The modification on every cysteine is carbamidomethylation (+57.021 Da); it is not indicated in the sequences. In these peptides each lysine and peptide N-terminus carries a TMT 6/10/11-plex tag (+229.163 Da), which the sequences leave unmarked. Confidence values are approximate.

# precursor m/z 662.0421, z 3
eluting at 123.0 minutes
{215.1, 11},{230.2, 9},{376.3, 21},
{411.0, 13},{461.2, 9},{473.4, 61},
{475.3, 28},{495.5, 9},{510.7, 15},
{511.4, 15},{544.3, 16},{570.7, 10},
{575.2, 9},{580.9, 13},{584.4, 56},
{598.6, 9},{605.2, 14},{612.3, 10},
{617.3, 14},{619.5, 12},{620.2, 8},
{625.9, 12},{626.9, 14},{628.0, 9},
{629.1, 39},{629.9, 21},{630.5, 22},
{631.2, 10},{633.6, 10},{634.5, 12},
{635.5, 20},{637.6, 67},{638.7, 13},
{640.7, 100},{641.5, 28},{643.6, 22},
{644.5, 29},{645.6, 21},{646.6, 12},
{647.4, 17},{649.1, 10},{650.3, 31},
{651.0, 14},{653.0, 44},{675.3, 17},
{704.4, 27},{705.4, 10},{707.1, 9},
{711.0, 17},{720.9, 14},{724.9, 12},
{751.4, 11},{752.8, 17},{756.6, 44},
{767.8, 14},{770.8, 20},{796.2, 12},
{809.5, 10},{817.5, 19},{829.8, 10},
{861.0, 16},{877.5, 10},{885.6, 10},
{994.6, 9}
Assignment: VVLAAHEAM(+15.99)LCAPK
Confidence in the match: high, 99%
Mods: oxidation on M9; Molecular formula: C82[13C]8H152N20[15N]2O23S2; Matched intensity: 33%; Protein match: TRPM8 channel-associated factor 2 (Tcaf2, Q921K8); Taxon: Mus musculus; Order taken from the database: V1-H6, A8-M9
Identified fragments:
  376.3 y1
  411.0 b6++
  473.4 y2
  475.3 b7++
  544.3 y3
  584.4 b9++
  640.7 b10++
  704.4 y4
  705.4 y4 isotope
  720.9 b11++
  756.6 b12++
  817.5 y5

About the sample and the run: Sample species: Mus musculus. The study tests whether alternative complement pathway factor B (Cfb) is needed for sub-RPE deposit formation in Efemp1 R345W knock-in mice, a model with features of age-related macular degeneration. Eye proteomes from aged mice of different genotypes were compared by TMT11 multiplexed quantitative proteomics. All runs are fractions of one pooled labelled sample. The enzyme used for digestion was trypsin. Run on Orbitrap Fusion Lumos, fragmented with CID. Fragment tolerance: 0.5 m/z.